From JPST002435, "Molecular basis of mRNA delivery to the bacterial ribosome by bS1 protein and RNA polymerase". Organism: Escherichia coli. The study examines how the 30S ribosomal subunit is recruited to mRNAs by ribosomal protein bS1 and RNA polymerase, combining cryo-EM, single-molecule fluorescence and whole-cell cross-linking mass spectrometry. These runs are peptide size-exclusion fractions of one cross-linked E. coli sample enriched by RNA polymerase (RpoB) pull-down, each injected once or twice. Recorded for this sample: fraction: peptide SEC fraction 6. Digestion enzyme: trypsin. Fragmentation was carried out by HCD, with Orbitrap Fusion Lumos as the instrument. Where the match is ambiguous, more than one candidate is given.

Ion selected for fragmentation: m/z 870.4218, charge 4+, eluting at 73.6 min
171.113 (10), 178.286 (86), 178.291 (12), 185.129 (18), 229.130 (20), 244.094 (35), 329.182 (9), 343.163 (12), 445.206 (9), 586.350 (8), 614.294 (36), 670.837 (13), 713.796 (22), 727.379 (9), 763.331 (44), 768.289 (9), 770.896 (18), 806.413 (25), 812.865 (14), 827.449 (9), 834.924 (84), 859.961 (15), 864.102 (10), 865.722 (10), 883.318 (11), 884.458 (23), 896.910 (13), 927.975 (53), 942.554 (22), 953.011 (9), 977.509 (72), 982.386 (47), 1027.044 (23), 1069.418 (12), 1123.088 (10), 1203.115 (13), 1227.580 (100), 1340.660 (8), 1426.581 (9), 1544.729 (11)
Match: unidentified
Observed mass: 3477.658 Da